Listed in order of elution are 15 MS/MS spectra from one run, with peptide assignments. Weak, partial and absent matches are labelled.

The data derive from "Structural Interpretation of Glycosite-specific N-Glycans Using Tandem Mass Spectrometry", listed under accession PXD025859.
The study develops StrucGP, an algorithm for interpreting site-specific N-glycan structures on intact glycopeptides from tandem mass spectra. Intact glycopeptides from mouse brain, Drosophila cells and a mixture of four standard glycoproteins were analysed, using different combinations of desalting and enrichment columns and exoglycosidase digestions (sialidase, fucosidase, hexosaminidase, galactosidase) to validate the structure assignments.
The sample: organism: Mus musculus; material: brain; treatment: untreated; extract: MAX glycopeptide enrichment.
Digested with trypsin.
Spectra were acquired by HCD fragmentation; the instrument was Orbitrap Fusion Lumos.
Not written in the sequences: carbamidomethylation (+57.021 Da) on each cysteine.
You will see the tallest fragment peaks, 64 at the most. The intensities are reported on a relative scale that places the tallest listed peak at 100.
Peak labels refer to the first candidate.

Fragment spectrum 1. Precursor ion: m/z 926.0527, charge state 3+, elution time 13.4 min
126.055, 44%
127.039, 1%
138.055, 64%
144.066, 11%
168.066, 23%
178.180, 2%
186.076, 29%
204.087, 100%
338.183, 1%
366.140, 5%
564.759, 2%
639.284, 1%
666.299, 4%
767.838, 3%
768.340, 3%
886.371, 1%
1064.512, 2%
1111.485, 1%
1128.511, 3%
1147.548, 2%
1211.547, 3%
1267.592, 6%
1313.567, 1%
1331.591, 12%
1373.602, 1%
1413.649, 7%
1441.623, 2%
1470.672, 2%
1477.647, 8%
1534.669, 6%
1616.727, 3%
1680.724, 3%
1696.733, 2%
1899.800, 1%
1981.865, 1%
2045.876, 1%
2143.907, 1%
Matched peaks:
y2	338.183
y7	886.371
HexNAc fragment	138.055
HexNAc fragment	144.066
HexNAc-2H2O	168.066
HexNAc-H2O	186.076
HexNAc	204.087
HexHexNAc	366.140
Y0++	564.759
Y1++	666.299
Y2++	767.838
Y0	1128.511
Y1	1331.591
Y1+Fuc	1477.647
Y2	1534.669
Y2+Fuc	1680.724
Y3	1696.733
Y2++ 13C	768.340
Matches:
1. KNASNM(ox)EYR plus an N-glycan near 1648 Da; its composition is open, probable, 90%

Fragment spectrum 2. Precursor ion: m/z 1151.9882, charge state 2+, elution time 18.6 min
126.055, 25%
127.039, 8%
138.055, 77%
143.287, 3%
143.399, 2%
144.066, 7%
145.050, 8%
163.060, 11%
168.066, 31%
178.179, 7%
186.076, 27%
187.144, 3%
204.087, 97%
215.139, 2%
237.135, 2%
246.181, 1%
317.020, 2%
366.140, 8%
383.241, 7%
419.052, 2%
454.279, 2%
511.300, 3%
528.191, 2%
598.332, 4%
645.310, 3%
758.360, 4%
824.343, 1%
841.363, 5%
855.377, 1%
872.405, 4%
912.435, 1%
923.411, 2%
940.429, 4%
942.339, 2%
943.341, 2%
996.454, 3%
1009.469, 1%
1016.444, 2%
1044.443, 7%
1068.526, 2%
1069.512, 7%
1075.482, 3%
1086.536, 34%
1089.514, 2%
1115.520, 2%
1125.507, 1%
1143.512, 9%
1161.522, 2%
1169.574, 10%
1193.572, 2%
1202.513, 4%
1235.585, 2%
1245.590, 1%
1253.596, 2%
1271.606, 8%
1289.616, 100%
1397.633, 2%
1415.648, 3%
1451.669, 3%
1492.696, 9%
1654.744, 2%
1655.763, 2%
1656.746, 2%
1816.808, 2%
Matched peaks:
y2	246.181
y3	383.241
y4	454.279
y5	511.300
y6	598.332
y7	758.360
y8	872.405
b2	215.139
b8	841.363
b9	940.429
y8-NH3	855.377
b8-NH3	824.343
b9-NH3	923.411
a2	187.144
a9	912.435
HexNAc fragment	138.055
HexNAc fragment	144.066
HexNAc-2H2O	168.066
HexNAc-H2O	186.076
HexNAc	204.087
HexHexNAc	366.140
Hex2HexNAc	528.191
Y1++	645.310
Y0	1086.536
Y1	1289.616
Y2	1492.696
Y3	1654.744
Y4	1816.808
HV internal	237.135
Matches:
1. TLN(HexNAc2Hex5)CSGAHVK, probable, 90%
Bonds covered: 8 of 9 | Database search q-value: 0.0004

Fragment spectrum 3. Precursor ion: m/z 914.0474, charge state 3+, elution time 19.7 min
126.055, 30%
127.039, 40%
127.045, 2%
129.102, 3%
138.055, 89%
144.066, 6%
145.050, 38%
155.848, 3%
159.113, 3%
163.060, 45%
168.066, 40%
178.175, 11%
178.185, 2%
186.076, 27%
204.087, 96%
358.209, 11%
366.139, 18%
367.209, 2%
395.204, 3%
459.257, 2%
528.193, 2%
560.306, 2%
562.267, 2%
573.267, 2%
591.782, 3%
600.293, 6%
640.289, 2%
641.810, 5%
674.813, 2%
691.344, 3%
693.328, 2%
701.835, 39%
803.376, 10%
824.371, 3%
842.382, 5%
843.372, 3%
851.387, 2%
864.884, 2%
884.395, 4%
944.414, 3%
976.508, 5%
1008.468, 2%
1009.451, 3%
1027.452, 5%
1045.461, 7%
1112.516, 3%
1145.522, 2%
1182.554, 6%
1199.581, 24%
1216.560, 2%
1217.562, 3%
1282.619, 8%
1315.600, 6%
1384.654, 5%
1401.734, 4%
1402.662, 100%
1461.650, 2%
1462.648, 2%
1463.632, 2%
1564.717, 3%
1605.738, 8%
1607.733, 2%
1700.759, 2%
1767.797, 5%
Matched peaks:
y3	358.209
y4	459.257
y5	560.306
y6	691.344
b4	395.204
b6	640.289
b8	842.382
y1-H2O	129.102
b8-H2O	824.371
a2	159.113
a4	367.209
HexNAc fragment	138.055
HexNAc fragment	144.066
HexNAc-2H2O	168.066
HexNAc-H2O	186.076
HexNAc	204.087
HexHexNAc	366.139
Hex2HexNAc	528.193
Y0++	600.293
Y1++	701.835
Y2++	803.376
Y3++	884.395
Y0	1199.581
Y1	1402.662
Y2	1605.738
Y3	1767.797
Matches:
1. SVAHN(HexNAc2Hex7)MTTPNK, probable, 90%
Bonds covered: 5 of 10 | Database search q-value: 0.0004

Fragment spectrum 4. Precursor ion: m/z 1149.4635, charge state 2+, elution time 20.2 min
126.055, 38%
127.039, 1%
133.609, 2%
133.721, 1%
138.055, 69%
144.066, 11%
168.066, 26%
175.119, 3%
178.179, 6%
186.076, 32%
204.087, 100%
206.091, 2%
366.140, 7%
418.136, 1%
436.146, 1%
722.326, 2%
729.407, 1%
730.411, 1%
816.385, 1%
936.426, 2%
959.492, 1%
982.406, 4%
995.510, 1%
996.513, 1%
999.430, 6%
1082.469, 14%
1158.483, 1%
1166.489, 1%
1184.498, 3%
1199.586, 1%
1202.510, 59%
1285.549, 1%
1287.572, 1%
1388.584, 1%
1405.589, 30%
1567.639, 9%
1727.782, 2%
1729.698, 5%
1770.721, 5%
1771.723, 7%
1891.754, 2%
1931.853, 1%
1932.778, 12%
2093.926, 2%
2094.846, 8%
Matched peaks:
y1	175.119
y6	722.326
HexNAc fragment	138.055
HexNAc fragment	144.066
HexNAc-2H2O	168.066
HexNAc-H2O	186.076
HexNAc	204.087
HexHexNAc	366.140
Y0	999.430
Y1	1202.510
Y2	1405.589
Y3	1567.639
Y4	1729.698
Y5	1891.754
Matches:
1. YN(HexNAc4Hex3)CTATNR, probable, 90%
Bonds covered: 2 of 7 | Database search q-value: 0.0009

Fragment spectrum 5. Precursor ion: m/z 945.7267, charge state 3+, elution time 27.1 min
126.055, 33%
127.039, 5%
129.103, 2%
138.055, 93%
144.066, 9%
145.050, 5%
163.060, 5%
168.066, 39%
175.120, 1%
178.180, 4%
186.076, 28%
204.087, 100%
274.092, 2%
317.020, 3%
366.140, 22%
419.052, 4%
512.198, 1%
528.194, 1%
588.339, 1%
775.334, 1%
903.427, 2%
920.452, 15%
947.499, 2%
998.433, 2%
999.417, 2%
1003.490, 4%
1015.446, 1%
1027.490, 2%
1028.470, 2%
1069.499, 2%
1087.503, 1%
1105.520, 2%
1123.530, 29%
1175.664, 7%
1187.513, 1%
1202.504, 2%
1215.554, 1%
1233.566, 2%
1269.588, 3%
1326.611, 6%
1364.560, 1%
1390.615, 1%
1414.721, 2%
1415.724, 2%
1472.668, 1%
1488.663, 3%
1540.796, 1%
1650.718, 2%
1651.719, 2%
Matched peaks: -
Matches: unidentified

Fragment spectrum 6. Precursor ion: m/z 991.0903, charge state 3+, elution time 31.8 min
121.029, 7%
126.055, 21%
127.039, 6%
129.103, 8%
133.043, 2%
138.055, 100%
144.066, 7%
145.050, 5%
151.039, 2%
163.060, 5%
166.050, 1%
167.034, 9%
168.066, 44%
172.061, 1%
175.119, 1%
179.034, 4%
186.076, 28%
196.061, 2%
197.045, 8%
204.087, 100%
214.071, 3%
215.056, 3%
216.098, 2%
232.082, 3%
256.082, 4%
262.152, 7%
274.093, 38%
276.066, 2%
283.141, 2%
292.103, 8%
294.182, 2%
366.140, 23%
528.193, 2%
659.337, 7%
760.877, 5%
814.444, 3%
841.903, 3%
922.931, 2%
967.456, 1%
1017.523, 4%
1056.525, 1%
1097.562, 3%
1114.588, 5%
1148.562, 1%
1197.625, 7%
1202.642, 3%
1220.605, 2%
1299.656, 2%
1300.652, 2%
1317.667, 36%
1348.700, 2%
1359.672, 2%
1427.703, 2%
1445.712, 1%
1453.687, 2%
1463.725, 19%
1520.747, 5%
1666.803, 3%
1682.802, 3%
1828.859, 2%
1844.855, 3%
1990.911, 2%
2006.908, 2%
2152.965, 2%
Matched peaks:
y1	175.119
y2	262.152
y7	814.444
b3-H2O	283.141
HexNAc fragment	138.055
HexNAc fragment	144.066
HexNAc-2H2O	168.066
HexNAc-H2O	186.076
HexNAc	204.087
NeuAc-H2O	274.093
NeuAc	292.103
HexHexNAc	366.140
Hex2HexNAc	528.193
Y1++	659.337
Y2++	760.877
Y3++	841.903
Y4++	922.931
Y0	1114.588
Y1	1317.667
Y1+Fuc	1463.725
Y2	1520.747
Y2+Fuc	1666.803
Y3	1682.802
Y4	1844.855
Y5	2006.908
Matches:
1. DGKPLLN(HexNAc3Hex5Fuc1NeuAc1)DSR, probable, 90%
Bonds covered: 3 of 9 | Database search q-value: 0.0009

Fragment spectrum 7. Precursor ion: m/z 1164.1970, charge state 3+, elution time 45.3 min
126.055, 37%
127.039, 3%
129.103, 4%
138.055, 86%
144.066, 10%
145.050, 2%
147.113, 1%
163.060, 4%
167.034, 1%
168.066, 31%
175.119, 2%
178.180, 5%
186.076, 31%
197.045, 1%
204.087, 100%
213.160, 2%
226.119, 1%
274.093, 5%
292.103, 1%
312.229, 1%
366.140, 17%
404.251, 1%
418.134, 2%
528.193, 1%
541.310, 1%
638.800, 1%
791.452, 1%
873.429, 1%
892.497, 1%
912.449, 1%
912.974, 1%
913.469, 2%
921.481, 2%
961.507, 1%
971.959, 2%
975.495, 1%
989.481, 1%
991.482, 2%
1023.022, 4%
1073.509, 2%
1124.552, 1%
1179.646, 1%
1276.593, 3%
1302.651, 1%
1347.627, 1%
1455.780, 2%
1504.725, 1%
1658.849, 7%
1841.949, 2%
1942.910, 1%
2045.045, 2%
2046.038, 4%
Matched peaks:
y1	147.113
y4	404.251
y5	541.310
y7	791.452
y8	892.497
y11	1179.646
y1-H2O	129.103
HexNAc fragment	138.055
HexNAc fragment	144.066
HexNAc-2H2O	168.066
HexNAc-H2O	186.076
HexNAc	204.087
HexHexNAc	366.140
Hex2HexNAc	528.193
Y0++	921.481
Y1++	1023.022
Y2++	1124.552
Y0	1841.949
Y1	2045.045
Y1 13C	2046.038
Matches:
1. SVAQNYSSITHLHSIGK, glycosylated (about 1648 Da of glycan, composition uncertain), taking the precursor as the M+1 isotope peak, probable, 90%

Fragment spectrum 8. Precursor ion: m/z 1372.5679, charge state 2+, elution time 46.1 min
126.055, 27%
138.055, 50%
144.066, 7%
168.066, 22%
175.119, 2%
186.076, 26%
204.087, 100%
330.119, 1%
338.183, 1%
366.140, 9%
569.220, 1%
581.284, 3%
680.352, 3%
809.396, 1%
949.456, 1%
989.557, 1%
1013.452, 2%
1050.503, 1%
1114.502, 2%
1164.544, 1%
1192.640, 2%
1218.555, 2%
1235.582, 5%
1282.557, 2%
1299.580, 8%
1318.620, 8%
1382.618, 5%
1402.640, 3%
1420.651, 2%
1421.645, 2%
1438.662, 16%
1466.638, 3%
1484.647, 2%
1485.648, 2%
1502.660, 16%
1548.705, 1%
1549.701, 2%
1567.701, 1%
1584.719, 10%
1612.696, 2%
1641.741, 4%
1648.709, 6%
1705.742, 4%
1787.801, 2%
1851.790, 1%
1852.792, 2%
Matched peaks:
y1	175.119
y2	338.183
y4	581.284
y5	680.352
y6	809.396
y8	1013.452
y9	1114.502
y8-CH4SO	949.456
y9-CH4SO	1050.503
HexNAc fragment	138.055
HexNAc fragment	144.066
HexNAc-2H2O	168.066
HexNAc-H2O	186.076
HexNAc	204.087
HexHexNAc	366.140
Y0	1299.580
Y1	1502.660
Y1+Fuc	1648.709
Y2	1705.742
Y2+Fuc	1851.790
Y2+Fuc 13C	1852.792
Matches:
1. N(HexNAc4Hex3Fuc1)ATGM(ox)EVGWYR, probable, 90%
Bonds covered: 7 of 10 | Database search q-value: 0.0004

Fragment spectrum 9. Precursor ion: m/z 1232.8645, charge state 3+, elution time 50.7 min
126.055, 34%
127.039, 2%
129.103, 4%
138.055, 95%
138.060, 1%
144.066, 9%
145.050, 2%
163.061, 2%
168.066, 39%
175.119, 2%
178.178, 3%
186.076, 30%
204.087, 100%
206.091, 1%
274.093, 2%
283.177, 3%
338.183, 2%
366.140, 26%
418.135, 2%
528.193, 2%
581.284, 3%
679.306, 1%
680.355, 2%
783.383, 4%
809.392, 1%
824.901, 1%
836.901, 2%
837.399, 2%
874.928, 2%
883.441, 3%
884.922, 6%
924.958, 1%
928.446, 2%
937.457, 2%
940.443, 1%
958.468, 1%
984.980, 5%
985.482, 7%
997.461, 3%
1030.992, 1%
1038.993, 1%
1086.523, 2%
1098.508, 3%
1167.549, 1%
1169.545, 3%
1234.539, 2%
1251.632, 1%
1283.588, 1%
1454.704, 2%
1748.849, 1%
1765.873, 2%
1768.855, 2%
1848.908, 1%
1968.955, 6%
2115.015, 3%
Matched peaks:
y1	175.119
y2	338.183
y4	581.284
y5	680.355
y6	809.392
y7	940.443
y8	997.461
y9	1098.508
y10	1169.545
y11	1283.588
y14++	783.383
b11	1086.523
HexNAc fragment	138.055
HexNAc fragment	144.066
HexNAc-2H2O	168.066
HexNAc-H2O	186.076
HexNAc	204.087
HexHexNAc	366.140
Hex2HexNAc	528.193
Y0++	883.441
Y1++	984.980
Y3++	1167.549
Y0	1765.873
Y1	1968.955
Y1+Fuc	2115.015
PGK internal	283.177
Y1++ 13C	985.482
Matches:
1. ISPGKN(HexNAc4Hex6Fuc1)ATGMEVGWYR, probable, 90%
Bonds covered: 11 of 15 | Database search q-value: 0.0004

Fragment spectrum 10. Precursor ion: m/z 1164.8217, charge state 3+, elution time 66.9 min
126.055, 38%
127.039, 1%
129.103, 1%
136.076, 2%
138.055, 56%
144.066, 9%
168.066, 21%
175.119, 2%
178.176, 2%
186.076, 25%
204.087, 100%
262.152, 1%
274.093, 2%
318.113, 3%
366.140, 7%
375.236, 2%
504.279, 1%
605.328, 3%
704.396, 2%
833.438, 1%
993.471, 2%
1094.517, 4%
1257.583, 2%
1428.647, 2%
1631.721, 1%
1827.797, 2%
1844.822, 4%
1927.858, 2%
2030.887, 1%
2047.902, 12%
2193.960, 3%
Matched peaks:
y1	175.119
y2	262.152
y3	375.236
y4	504.279
y5	605.328
y6	704.396
y7	833.438
y8	993.471
y9	1094.517
y10	1257.583
y12	1428.647
b3	318.113
HexNAc fragment	138.055
HexNAc fragment	144.066
HexNAc-2H2O	168.066
HexNAc-H2O	186.076
HexNAc	204.087
HexHexNAc	366.140
Y0	1844.822
Y1	2047.902
Y1+Fuc	2193.960
immonium Y	136.076
Matches:
1. DAMVGN(HexNAc5Hex3Fuc1)YTCEVTELSR, probable, 90%
Bonds covered: 12 of 15 | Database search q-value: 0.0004

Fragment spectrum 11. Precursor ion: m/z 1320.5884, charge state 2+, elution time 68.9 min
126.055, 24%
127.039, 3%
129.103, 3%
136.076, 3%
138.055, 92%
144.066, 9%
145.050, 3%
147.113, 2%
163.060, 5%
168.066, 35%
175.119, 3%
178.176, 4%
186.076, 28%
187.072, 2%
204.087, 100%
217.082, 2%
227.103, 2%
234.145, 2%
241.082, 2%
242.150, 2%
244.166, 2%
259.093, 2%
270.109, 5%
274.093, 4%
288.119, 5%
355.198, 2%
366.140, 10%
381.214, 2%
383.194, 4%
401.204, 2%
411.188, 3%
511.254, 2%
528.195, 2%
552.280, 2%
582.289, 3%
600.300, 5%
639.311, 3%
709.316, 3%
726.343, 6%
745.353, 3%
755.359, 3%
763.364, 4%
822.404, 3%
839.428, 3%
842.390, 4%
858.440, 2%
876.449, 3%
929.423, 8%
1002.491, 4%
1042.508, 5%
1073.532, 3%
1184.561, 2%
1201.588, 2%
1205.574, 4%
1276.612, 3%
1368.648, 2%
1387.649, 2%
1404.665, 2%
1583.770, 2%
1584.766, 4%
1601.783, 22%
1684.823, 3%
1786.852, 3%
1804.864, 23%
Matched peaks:
y1	147.113
y2	234.145
y3	381.214
y5	552.280
y6	639.311
y7	726.343
y8	839.428
y9	1002.491
y10	1073.532
y11	1201.588
b2	187.072
b3	288.119
b4	401.204
b6	600.300
b7	763.364
b8	876.449
b13	1368.648
y1-H2O	129.103
y7-NH3	709.316
y8-NH3	822.404
y11-NH3	1184.561
b3-H2O	270.109
b4-H2O	383.194
b5-H2O	511.254
b6-H2O	582.289
b7-H2O	745.353
b8-H2O	858.440
HexNAc fragment	138.055
HexNAc fragment	144.066
HexNAc-2H2O	168.066
HexNAc-H2O	186.076
HexNAc	204.087
HexHexNAc	366.140
Hex2HexNAc	528.195
Y0	1601.783
Y1	1804.864
IQ internal	242.150
immonium Y	136.076
Matches:
1. DATIQAYLSSGNFSK, glycosylated (about 1038 Da of glycan, composition uncertain), probable, 90%

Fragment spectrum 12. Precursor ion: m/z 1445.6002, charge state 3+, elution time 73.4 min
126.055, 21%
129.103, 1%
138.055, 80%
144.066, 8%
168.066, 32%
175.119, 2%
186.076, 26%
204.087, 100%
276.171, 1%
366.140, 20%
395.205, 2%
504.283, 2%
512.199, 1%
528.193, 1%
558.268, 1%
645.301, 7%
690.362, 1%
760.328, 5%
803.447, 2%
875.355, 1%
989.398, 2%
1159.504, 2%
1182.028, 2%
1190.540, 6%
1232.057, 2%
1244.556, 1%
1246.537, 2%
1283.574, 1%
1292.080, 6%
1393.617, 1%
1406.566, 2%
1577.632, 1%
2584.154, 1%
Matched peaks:
y1	175.119
y3	395.205
y4	558.268
y5	645.301
y6	760.328
y7	875.355
y8	989.398
y10	1159.504
y11	1246.537
y12	1406.566
y14	1577.632
b2	276.171
b4	504.283
b5	690.362
b6	803.447
HexNAc fragment	138.055
HexNAc fragment	144.066
HexNAc-2H2O	168.066
HexNAc-H2O	186.076
HexNAc	204.087
HexHexNAc	366.140
Hex2HexNAc	528.193
Y0++	1190.540
Y1++	1292.080
Y2++	1393.617
Matches:
1. FKLDWLGNCSGLNDDSYGYR plus an N-glycan near 1955 Da; its composition is open, probable, 90%

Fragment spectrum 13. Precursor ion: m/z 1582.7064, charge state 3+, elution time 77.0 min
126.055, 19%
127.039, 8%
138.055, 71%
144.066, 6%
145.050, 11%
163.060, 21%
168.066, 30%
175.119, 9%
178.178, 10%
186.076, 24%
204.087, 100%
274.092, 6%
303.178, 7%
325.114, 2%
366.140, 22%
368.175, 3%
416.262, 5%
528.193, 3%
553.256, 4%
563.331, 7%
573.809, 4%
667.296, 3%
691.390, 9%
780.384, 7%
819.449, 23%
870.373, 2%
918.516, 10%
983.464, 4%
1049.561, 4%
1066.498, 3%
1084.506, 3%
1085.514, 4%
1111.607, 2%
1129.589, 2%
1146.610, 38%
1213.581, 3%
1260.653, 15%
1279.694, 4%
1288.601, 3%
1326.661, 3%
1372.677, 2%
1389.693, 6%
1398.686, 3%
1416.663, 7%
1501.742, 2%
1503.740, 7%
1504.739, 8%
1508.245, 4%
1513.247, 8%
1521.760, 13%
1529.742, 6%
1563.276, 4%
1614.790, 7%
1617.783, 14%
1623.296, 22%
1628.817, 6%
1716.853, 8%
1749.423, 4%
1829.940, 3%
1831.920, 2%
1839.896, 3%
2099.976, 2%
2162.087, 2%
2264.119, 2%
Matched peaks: -
Matches: unassigned

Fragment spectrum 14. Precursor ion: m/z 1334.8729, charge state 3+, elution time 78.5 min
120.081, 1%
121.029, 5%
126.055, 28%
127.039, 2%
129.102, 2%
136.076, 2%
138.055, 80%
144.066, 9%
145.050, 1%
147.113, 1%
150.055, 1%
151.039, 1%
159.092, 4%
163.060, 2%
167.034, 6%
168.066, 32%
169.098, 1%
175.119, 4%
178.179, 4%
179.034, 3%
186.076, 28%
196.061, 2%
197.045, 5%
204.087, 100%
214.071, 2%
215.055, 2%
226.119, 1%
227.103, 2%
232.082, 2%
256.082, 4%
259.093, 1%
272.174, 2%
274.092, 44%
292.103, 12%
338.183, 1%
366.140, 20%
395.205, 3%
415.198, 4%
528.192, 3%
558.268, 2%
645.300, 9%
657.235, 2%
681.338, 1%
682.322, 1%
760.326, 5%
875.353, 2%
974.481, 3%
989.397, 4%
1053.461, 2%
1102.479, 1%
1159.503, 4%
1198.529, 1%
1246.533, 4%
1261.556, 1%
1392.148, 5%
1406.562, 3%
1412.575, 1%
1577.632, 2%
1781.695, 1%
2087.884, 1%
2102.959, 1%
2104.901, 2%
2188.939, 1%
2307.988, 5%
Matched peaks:
y1	175.119
y2	338.183
y3	395.205
y4	558.268
y5	645.300
y6	760.326
y7	875.353
y8	989.397
y9	1102.479
y10	1159.503
y11	1246.533
y12	1406.562
y14	1577.632
b3	415.198
b6-H2O	681.338
b6-NH3	682.322
HexNAc fragment	138.055
HexNAc fragment	144.066
HexNAc-2H2O	168.066
HexNAc-H2O	186.076
HexNAc	204.087
NeuAc-H2O	274.092
NeuAc	292.103
HexHexNAc	366.140
Hex2HexNAc	528.192
HexHexNAcNeuAc	657.235
Y0	2104.901
Y1	2307.988
immonium Y	136.076
immonium W	159.092
Matches:
1. LDWLGNCSGLNDDSYGYR, glycosylated (about 1898 Da of glycan, composition uncertain), probable, 90%

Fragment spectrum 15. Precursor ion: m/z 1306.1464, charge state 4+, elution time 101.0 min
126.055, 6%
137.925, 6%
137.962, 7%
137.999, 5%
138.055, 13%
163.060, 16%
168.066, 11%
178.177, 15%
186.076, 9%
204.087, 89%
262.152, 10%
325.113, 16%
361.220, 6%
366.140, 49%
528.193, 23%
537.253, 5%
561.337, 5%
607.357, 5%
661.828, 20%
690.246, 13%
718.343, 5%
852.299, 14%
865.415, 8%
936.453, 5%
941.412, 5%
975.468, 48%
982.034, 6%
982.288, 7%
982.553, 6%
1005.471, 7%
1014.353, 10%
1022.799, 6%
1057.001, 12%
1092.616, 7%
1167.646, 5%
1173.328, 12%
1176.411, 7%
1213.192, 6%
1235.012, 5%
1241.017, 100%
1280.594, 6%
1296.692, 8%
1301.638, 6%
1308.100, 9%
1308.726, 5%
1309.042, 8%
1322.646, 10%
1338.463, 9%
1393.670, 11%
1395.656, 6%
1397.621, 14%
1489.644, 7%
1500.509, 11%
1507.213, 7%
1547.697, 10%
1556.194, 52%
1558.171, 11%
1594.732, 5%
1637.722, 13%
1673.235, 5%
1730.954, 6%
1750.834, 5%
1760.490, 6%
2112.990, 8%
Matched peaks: -
Matches: no reliable match